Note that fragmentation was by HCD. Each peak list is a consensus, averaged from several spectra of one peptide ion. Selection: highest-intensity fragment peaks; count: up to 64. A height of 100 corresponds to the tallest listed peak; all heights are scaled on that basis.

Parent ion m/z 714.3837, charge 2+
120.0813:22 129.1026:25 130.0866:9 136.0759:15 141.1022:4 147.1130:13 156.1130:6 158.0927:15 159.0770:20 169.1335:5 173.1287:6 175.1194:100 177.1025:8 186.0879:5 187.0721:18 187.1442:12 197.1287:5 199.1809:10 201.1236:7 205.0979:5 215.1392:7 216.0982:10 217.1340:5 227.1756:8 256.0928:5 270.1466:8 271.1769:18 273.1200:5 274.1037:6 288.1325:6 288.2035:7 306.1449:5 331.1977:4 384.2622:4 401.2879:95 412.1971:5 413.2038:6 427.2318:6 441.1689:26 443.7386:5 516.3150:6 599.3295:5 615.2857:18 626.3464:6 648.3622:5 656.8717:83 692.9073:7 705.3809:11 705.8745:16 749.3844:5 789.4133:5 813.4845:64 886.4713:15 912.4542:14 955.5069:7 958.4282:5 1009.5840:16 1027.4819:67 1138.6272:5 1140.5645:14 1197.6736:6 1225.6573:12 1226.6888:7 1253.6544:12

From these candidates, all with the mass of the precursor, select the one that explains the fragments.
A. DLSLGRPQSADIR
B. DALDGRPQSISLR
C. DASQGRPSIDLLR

C
Matched fragment ions of the b and y series: 5 for A, 6 for B and 13 for C.

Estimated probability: 99%
Peak labels: 175.12 = y1 | 401.29 = y3 | 656.87 = y12²⁺ | 1027.48 = b10 | 813.48 = y7 | 441.17 = b5-H2O | 159.08 = a2 | 271.18 = y2-NH3 | 187.07 = b2 | 615.29 = b6 | 1009.58 = y9-NH3 | 705.87 = parent-NH3²⁺ | 158.09 = y1-NH3 | 1140.56 = b11 | 912.45 = b9 | 1253.65 = b12 | 1225.66 = a12 | 705.38 = parent-H2O²⁺ | 199.18 = LL-CO internal | 216.10 = SQ internal | 227.18 = LL internal | 201.12 = SI internal | 288.20 = y2 | 413.20 = PSID internal | 274.10 = b3 | 173.13 = SI-CO internal | 516.32 = y4 | 273.12 = SQG internal | 186.09 = QG internal | 256.09 = b3-H2O | 648.36 = y12-NH3²⁺ | 384.26 = y3-NH3